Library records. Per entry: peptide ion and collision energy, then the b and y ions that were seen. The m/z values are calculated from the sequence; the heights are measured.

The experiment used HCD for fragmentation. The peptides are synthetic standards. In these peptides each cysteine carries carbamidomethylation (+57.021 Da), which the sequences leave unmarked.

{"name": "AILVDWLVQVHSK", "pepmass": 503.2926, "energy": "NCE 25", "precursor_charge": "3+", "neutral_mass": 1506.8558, "masses": [662.3746,185.1284,605.8326,556.2984,697.3992,598.3307,810.4832,1111.5895,498.7849,698.3872,234.1448,298.2125,371.2037,470.2722,811.4713,996.5625,718.9166,147.1128,349.2032,405.7452], "heights": [100,41,32,28,25,18,13,12,9,9,8,8,8,7,5,5,3,2,2,1], "annotation": ["y11(2+)","b2","y10(2+)","y9(2+)","y6","y5","y7","y9","y8(2+)","b6","y2","b3","y3","y4","b7","y8","y12(2+)","y1","y6(2+)","y7(2+)"]}

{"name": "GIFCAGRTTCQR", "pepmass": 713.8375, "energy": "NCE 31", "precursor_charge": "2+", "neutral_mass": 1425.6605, "masses": [175.1190,665.3035,171.1128,1252.5562,318.1812,762.3716,303.1775,628.7848,463.2082,475.2353,564.2559,964.4669,685.3268,1124.4976,478.2119,863.4193,555.2505], "heights": [100,35,29,27,22,18,17,15,13,13,12,11,9,8,7,7,6], "annotation": ["y1","y5","b2","b11","b3","b7","y2","y10(2+)","y3","y8(2+)","y4","b9","y11(2+)","b10","b4","b8","y9(2+)"]}

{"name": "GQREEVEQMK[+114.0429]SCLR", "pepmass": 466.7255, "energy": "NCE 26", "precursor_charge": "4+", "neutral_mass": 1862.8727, "masses": [535.2657,600.2736,454.7257,448.2337,699.3420,583.2762,389.2054,777.4036,632.8105,560.2715,518.7549,908.4441,300.6404,350.1747,175.1190,288.2030,828.3846,414.6960,471.2310,186.0873,478.7253,544.2455,342.1884,422.2094,956.4432,171.5979,268.1365,602.9577,236.1192,346.1724,443.8787,697.3318,1036.5027], "heights": [100,59,34,29,28,21,18,18,17,14,13,13,11,11,10,10,9,8,7,6,5,5,4,4,4,3,3,3,2,2,2,2,2], "annotation": ["y4","b5","y6(2+)","y3","b6","y8(2+)","y5(2+)","y5","y9(2+)","y12(3+)","y7(2+)","y6","b5(2+)","b6(2+)","y1","y2","b7","b7(2+)","b4","b2","b8(2+)","b9(2+)","b3","y9(3+)","b8","b3(2+)","y4(2+)","y13(3+)","b4(2+)","y7(3+)","b10(3+)","y10(2+)","y7"]}

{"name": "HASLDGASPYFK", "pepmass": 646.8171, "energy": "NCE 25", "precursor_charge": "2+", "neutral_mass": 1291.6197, "masses": [209.1033,1084.5310,1155.5681,554.2973,769.3879,524.2463,294.1812,739.3369,884.4149,999.4531,997.4989,147.1128,296.1353,641.3293,652.3049,1146.5215,409.2194,418.6985,457.2445,500.2302,712.3665,370.1721,573.7643,581.2678], "heights": [100,67,25,20,19,17,16,16,15,14,12,11,11,8,8,8,7,3,2,2,2,1,1,1], "annotation": ["b2","y10","y11","y4","y7","b5","y2","b8","y8","b10","y9","y1","b3","y5","b7","b11","b4","b9(2+)","y3","b10(2+)","y6","b8(2+)","b11(2+)","b6"]}